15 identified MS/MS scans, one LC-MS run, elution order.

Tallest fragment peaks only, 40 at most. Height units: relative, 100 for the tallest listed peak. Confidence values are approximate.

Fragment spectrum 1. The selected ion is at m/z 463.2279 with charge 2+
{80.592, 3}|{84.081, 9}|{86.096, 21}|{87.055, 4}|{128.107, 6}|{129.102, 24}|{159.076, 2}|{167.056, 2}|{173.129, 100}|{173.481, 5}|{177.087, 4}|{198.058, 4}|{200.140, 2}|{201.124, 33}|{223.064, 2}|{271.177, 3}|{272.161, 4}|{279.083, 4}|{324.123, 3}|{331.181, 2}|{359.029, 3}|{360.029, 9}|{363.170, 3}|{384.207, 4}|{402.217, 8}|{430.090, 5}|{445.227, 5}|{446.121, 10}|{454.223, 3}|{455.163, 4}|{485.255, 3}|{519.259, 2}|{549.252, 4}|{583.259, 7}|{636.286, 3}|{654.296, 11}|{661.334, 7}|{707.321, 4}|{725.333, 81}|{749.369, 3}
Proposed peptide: SIAAKMM(ox)SA, 0.90 / SIAAKM(ox)MSA, 0.05
Precursor mass error: +0.4 ppm
Bonds covered: 6 of 8
Fragment annotation (first sequence): y2 +SA = 177.087, y3 +M(ox) = 324.123, y4 +M = 455.163, y5 +K = 583.259, y6 +A = 654.296, y7 +A = 725.333, y7++ = 363.170, b2 +SI = 201.124, b3 +A = 272.161, b7 = 749.369, y2-H2O = 159.076, y5-CH4SO = 519.259, y6-H2O = 636.286, y7-CH4SO = 661.334, y7-H2O = 707.321, a2 = 173.129, prec-H2O++ = 454.223, int(AK) = 200.140, int(AAK) = 271.177, int(MM(ox)) = 279.083, int(AKM) = 331.181, int(AAKM) = 402.217, imm. K-NH3 = 84.081, imm. L/I = 86.096

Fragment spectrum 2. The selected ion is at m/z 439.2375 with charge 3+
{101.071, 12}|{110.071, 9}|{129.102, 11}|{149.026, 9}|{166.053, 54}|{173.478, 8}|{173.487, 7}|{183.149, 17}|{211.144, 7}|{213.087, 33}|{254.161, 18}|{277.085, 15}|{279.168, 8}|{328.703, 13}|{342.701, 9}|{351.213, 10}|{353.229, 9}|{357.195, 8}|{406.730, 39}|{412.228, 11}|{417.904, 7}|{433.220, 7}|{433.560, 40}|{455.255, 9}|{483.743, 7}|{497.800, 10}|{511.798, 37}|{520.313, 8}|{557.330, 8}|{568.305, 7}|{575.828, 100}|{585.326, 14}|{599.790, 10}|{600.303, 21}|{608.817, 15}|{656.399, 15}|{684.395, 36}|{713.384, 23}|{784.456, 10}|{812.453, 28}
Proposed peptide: VPRPPHQPLQM(ox), 0.99
Precursor mass error: +3.0 ppm
Bonds covered: 7 of 10
Fragment annotation: y1 +M(ox) = 166.053, y10++ = 608.817, b3 +VPR = 353.229, b6 +PPH = 684.395, b6++ = 342.701, b7 +Q = 812.453, b7++ = 406.730, b8++ +P = 455.255, b9++ +L = 511.798, b10++ +Q = 575.828, y2-NH3 = 277.085, y5-CH4SO = 568.305, y10-NH3++ = 600.303, a6 = 656.399, a7 = 784.456, prec-CH4SO+++ = 417.904, prec-NH3+++ = 433.560, int(PL-CO) = 183.149, int(PL) = 211.144, int(PR) = 254.161, int(PRP) = 351.213, int(PRPPH) = 585.326, int(PRPPHQ) = 713.384, imm. Q = 101.071, imm. H = 110.071

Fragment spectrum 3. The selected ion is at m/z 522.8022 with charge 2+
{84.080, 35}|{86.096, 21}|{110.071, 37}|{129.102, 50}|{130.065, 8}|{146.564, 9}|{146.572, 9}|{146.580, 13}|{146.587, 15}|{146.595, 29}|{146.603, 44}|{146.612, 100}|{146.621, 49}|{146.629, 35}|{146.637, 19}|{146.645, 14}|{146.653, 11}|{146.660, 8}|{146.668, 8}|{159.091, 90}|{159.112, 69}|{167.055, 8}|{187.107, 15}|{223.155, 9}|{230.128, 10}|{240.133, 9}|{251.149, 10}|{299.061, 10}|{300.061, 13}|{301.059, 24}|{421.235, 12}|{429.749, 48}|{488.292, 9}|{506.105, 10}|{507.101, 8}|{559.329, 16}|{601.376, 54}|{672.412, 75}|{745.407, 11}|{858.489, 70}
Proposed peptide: SVWAGQKRL, 0.90
Precursor mass error: +2.1 ppm
Bonds covered: 3 of 8
Fragment annotation: y5 = 601.376, y6 +A = 672.412, y7 +W = 858.489, y7++ = 429.749, b2 +SV = 187.107, y7-NH3++ = 421.235, a2 = 159.112, imm. K-NH3 = 84.080, imm. L/I = 86.096, imm. W = 159.091

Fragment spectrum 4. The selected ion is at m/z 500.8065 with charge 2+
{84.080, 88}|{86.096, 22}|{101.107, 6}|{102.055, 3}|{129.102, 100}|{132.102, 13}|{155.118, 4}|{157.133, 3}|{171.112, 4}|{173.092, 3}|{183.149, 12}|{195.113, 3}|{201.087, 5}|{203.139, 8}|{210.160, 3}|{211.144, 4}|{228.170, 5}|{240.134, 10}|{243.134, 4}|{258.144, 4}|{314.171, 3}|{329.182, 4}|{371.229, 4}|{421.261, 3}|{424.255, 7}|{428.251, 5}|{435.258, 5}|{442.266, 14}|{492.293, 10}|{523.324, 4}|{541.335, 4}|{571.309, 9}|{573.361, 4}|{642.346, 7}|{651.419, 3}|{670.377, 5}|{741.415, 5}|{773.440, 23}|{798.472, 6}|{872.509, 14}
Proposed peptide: KVAEKLEAL, 0.95
Precursor mass error: +2.0 ppm
Bonds covered: 5 of 8
Fragment annotation: y1 +L = 132.102, y2 +A = 203.139, y5 +KLE = 573.361, y7 +AE = 773.440, y8 +V = 872.509, b2 +KV = 228.170, b4 +AE = 428.251, b7 +KLE = 798.472, b8++ +A = 435.258, y3-H2O = 314.171, b2-H2O = 210.160, b2-NH3 = 211.144, b6-H2O = 651.419, a1 = 101.107, prec-NH3++ = 492.293, int(AEK) = 329.182, int(EKL) = 371.229, int(AEKL) = 442.266, imm. K-NH3 = 84.080, imm. L/I = 86.096, imm. E = 102.055

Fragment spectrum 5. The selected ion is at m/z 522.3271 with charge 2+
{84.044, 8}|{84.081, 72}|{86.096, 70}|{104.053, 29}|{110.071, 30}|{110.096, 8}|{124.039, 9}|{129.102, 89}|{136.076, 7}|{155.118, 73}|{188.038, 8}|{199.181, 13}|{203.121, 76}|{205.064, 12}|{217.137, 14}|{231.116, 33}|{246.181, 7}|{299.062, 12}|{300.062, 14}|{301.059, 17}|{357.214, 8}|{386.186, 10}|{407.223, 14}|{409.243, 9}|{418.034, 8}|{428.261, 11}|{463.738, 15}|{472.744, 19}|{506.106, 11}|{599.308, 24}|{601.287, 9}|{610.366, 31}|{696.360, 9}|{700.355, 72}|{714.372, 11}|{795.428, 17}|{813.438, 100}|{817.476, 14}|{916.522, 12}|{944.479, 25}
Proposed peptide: LLKDISQKV, 0.90
Precursor mass error: +1.0 ppm
Bonds covered: 2 of 8
Fragment annotation: y2 +KV = 246.181, y7 = 817.476, y7++ = 409.243, y3-NH3 = 357.214, a2 = 199.181, imm. Q-NH3 = 84.044, imm. K-NH3 = 84.081, imm. L/I = 86.096

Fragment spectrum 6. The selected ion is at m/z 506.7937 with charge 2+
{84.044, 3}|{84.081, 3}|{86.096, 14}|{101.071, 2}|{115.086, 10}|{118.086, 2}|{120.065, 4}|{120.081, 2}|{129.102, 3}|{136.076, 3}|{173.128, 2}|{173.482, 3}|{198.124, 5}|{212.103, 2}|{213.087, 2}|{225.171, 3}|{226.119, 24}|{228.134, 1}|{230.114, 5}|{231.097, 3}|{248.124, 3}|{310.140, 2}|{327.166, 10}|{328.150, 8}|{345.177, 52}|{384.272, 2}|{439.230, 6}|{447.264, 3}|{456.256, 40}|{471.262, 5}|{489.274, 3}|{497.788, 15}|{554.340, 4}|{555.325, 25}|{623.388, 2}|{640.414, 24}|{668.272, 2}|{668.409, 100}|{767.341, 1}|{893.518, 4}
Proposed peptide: RIADVIPQT, 0.99
Precursor mass error: +1.5 ppm
Bonds covered: 5 of 8
Fragment annotation: y1 +T = 120.065, y2 +Q = 248.124, y3 +P = 345.177, b4 = 456.256, b5 +V = 555.325, b6 +I = 668.409, b8 +PQ = 893.518, b8++ = 447.264, y2-H2O = 230.114, y2-NH3 = 231.097, y3-H2O = 327.166, y3-NH3 = 328.150, b4-NH3 = 439.230, a6 = 640.414, prec-H2O++ = 497.788, int(PQ-CO) = 198.124, int(PQ) = 226.119, imm. Q-NH3 = 84.044, imm. L/I = 86.096, imm. Q = 101.071

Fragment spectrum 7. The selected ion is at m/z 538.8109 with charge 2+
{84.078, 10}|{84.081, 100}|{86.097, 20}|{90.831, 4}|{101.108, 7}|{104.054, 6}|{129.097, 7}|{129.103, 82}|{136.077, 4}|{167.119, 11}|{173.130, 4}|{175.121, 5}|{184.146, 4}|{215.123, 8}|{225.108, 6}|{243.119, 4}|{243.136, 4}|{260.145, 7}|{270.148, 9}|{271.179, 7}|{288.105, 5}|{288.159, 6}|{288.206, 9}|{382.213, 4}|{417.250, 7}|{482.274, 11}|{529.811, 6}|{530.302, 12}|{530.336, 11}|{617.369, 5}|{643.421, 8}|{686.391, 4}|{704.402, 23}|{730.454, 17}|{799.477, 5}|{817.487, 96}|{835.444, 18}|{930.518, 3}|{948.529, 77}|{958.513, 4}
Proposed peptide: KMSSLLERL, 0.99
Precursor mass error: +1.2 ppm
Bonds covered: 7 of 8
Fragment annotation: y2 +RL = 288.206, y3 +E = 417.250, y4 +L = 530.336, y5 +L = 643.421, y6 +S = 730.454, y7 +S = 817.487, y8 +M = 948.529, b2 +KM = 260.145, y2-NH3 = 271.179, y7-H2O = 799.477, y8-H2O = 930.518, b2-NH3 = 243.119, a1 = 101.108, prec-H2O++ = 529.811, prec-NH3++ = 530.302, int(LE) = 243.136, int(SSL-H2O) = 270.148, int(SSL) = 288.159, imm. K-NH3 = 84.081, imm. L/I = 86.097, imm. M = 104.054

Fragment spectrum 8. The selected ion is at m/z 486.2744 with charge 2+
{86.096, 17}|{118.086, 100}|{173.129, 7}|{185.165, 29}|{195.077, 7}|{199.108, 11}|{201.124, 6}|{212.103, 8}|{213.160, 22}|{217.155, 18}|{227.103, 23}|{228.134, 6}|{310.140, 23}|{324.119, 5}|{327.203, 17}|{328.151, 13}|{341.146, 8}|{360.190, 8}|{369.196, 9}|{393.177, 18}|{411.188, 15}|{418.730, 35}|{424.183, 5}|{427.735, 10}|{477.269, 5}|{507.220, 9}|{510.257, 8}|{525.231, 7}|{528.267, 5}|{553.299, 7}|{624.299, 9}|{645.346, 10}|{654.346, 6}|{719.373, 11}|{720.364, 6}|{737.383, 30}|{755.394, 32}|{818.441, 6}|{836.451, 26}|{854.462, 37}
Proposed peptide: VLNPETTVV, 0.99
Precursor mass error: +0.8 ppm
Bonds covered: 6 of 8
Fragment annotation: y1 +V = 118.086, y2 +V = 217.155, y6 = 645.346, b2 +VL = 213.160, b3 +N = 327.203, b5 +PE = 553.299, b6 +T = 654.346, b7 +T = 755.394, b8 +V = 854.462, b7-H2O = 737.383, b8-H2O = 836.451, a2 = 185.165, prec-H2O++ = 477.269, int(TV-CO) = 173.129, int(PE-CO) = 199.108, int(TV) = 201.124, int(NP) = 212.103, int(PE) = 227.103, int(LN) = 228.134, int(PET-H2O) = 310.140, int(PET) = 328.151, int(NPE) = 341.146, int(PETTV) = 528.267, imm. L/I = 86.096

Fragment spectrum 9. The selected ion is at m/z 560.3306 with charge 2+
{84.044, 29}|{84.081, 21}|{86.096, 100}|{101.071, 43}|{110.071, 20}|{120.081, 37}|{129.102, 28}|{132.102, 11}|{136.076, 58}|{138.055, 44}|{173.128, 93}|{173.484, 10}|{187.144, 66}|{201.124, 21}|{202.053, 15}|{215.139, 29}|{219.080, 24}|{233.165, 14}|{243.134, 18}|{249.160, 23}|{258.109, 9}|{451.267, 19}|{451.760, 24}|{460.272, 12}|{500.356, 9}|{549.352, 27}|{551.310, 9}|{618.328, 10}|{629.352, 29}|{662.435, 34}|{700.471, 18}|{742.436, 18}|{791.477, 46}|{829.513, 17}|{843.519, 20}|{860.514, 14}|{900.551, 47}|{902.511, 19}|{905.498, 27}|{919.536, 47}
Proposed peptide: SLQELFRKV, 0.99
Precursor mass error: +1.7 ppm
Bonds covered: 4 of 8
Fragment annotation: y4 = 549.352, y5 +L = 662.435, y6 +E = 791.477, y7 +Q = 919.536, y7++ = 460.272, b2 +SL = 201.124, y7-NH3 = 902.511, y7-H2O++ = 451.267, y7-NH3++ = 451.760, a2 = 173.128, int(EL-CO) = 215.139, int(EL) = 243.134, int(QE) = 258.109, imm. E-H2O = 84.044, imm. K-NH3 = 84.081, imm. L/I = 86.096, imm. Q = 101.071, imm. F = 120.081

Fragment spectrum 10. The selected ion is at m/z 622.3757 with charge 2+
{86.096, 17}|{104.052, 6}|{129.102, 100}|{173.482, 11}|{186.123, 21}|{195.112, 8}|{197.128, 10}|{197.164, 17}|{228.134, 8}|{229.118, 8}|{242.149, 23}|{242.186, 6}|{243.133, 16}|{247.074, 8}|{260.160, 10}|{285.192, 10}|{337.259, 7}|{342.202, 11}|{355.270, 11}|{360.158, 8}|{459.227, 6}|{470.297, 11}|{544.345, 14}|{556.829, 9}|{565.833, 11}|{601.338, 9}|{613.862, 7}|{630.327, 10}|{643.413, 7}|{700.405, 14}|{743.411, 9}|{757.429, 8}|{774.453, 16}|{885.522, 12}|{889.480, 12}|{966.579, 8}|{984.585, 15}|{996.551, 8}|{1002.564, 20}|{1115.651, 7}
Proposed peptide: KLLDMVGKVQI, 0.99
Precursor mass error: -0.1 ppm
Bonds covered: 10 of 10
Fragment annotation: y2 +QI = 260.160, y5 +GKV = 544.345, y6 +V = 643.413, y7 +M = 774.453, y8 +D = 889.480, y9 +L = 1002.564, y10 +L = 1115.651, b2 +KL = 242.186, b3 +L = 355.270, b4 +D = 470.297, b5 +M = 601.338, b6 +V = 700.405, b7 +G = 757.429, b8 +K = 885.522, b9 +V = 984.585, b10++ +Q = 556.829, y2-H2O = 242.149, y2-NH3 = 243.133, y3-NH3 = 342.202, b3-H2O = 337.259, b9-H2O = 966.579, prec-NH3++ = 613.862, int(GK) = 186.123, int(VQ) = 228.134, int(LD) = 229.118, int(DM) = 247.074, int(VGK) = 285.192, int(LDM) = 360.158, int(LDMV) = 459.227, imm. L/I = 86.096, imm. M = 104.052

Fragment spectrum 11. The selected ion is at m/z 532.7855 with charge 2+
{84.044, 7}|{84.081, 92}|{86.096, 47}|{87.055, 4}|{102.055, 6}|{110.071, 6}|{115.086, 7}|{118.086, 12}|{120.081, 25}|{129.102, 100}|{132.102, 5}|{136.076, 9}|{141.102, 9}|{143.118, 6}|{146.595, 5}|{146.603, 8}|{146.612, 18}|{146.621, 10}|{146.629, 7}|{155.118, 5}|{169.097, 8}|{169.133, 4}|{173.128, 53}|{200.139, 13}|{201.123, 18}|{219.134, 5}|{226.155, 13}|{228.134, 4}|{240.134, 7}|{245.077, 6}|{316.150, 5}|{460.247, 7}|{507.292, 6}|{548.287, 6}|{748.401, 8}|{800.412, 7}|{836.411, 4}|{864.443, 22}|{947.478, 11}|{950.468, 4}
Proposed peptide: SLDELKNFV, 0.99
Precursor mass error: +1.4 ppm
Bonds covered: 5 of 8
Fragment annotation: y1 +V = 118.086, y4 +KNF = 507.292, y7 +DEL = 864.443, b2 +SL = 201.123, b3 +D = 316.150, b7 = 800.412, b8 +F = 947.478, a2 = 173.128, imm. E-H2O = 84.044, imm. K-NH3 = 84.081, imm. L/I = 86.096, imm. N = 87.055, imm. E = 102.055, imm. F = 120.081

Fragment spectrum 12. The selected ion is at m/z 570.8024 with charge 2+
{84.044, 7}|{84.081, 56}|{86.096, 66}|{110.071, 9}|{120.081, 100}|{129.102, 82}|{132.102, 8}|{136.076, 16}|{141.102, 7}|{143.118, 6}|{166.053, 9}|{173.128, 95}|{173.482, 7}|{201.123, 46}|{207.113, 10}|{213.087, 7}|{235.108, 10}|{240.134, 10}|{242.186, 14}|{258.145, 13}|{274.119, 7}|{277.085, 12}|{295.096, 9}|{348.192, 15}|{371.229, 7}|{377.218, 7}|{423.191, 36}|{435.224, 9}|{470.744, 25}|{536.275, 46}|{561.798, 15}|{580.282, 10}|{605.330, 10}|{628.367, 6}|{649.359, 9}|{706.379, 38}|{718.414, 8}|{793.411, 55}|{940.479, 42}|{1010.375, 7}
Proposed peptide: SLFSGILKEM(ox), 0.99
Precursor mass error: +0.5 ppm
Bonds covered: 8 of 9
Fragment annotation: y1 +M(ox) = 166.053, y2 +E = 295.096, y3 +K = 423.191, y4 +L = 536.275, y5 +I = 649.359, y6 +G = 706.379, y7 +S = 793.411, y8 +F = 940.479, y8++ = 470.744, b2 +SL = 201.123, b3 +F = 348.192, b4 +S = 435.224, b6 +GI = 605.330, b7 +L = 718.414, y2-H2O = 277.085, a2 = 173.128, prec-H2O++ = 561.798, int(FS-CO) = 207.113, int(FS) = 235.108, int(KE-H2O) = 240.134, int(LK) = 242.186, int(KE) = 258.145, int(LKE) = 371.229, imm. E-H2O = 84.044, imm. K-NH3 = 84.081, imm. L/I = 86.096, imm. F = 120.081

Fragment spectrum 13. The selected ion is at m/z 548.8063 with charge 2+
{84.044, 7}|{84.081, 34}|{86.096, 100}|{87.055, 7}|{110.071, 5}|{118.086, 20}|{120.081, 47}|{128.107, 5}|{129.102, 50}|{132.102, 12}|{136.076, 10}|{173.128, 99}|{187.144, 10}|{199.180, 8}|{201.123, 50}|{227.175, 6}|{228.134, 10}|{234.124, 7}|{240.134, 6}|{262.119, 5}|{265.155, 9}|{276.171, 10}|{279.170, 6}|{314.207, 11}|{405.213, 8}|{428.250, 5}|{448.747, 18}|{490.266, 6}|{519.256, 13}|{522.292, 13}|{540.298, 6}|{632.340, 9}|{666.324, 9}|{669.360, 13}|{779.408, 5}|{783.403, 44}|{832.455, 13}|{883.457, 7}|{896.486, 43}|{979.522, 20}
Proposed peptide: SLINFKEFV, 0.99
Precursor mass error: +1.5 ppm
Bonds covered: 6 of 8
Fragment annotation: y1 +V = 118.086, y2 +F = 265.155, y4 +KE = 522.292, y5 +F = 669.360, y6 +N = 783.403, y7 +I = 896.486, y7++ = 448.747, b2 +SL = 201.123, b3 +I = 314.207, b4 +N = 428.250, b7 +FKE = 832.455, b8 +F = 979.522, b8++ = 490.266, a2 = 173.128, int(LI-CO) = 199.180, int(LI) = 227.175, int(IN) = 228.134, int(NF-CO) = 234.124, int(NF) = 262.119, int(FK) = 276.171, int(FKE) = 405.213, int(NFKE) = 519.256, imm. E-H2O = 84.044, imm. K-NH3 = 84.081, imm. L/I = 86.096, imm. N = 87.055, imm. F = 120.081

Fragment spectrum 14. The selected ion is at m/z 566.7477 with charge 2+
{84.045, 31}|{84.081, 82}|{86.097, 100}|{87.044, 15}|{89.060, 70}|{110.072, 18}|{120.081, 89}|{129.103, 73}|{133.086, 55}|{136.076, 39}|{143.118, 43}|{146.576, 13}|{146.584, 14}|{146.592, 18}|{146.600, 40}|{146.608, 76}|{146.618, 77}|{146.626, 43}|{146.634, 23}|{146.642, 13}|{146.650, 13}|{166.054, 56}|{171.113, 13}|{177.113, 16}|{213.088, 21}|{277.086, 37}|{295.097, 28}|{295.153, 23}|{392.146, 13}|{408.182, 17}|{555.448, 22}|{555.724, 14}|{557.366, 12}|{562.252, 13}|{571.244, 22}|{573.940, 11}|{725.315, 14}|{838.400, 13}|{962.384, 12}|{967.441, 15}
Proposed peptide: GLFDEYLEM(ox), 0.99
Precursor mass error: +1.3 ppm
Bonds covered: 5 of 8
Fragment annotation: y1 +M(ox) = 166.054, y2 +E = 295.097, y3 +L = 408.182, y4 +Y = 571.244, y7 +FDE = 962.384, b2 +GL = 171.113, b5 +FDE = 562.252, b6 +Y = 725.315, b7 +L = 838.400, b8 +E = 967.441, y2-H2O = 277.086, a2 = 143.118, int(FDE) = 392.146, imm. E-H2O = 84.045, imm. L/I = 86.097, imm. F = 120.081, imm. Y = 136.076

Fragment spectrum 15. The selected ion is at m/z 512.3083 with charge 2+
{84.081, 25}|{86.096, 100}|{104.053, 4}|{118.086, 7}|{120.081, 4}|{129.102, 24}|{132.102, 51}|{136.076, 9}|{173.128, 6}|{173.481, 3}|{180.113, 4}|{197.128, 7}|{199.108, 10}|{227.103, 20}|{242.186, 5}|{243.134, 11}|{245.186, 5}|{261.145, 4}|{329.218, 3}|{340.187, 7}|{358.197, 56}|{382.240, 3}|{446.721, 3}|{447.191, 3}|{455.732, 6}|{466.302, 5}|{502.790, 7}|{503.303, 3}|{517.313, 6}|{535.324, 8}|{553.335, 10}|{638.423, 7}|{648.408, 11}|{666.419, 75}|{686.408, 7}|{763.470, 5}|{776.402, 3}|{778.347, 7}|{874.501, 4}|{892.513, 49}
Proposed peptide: (pyro)-QLLKSLPEL, 0.99
Precursor mass error: +0.8 ppm
Bonds covered: 6 of 8
Fragment annotation: y1 +L = 132.102, y2 +E = 261.145, y3 +P = 358.197, y6 +KSL = 686.408, b4 = 466.302, b5 +S = 553.335, b6 +L = 666.419, b7 +P = 763.470, b7++ = 382.240, b8 +E = 892.513, y2-H2O = 243.134, y3-H2O = 340.187, b5-H2O = 535.324, b6-H2O = 648.408, b8-H2O = 874.501, a2 = 197.128, a6 = 638.423, prec-H2O++ = 503.303, int(PE-CO) = 199.108, int(PE) = 227.103, int(LK) = 242.186, int(LKS) = 329.218, imm. K-NH3 = 84.081, imm. L/I = 86.096

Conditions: The sample is from Homo sapiens. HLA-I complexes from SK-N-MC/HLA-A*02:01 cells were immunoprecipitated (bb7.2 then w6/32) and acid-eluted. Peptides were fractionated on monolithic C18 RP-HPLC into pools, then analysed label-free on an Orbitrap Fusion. Recorded for this sample: run type: fraction series; strain: SK-N-MC expressing HLA-A*02:01; material: cells; health: Ewing sarcoma; treatment: interferon gamma; dose: 100 IU/mL; time: 24 h; extract: HLA class I peptides (bb7.2 immunoprecipitation); fraction: 6. The samples were not digested with a protease. The spectra come from Orbitrap Fusion, and fragmentation was by HCD.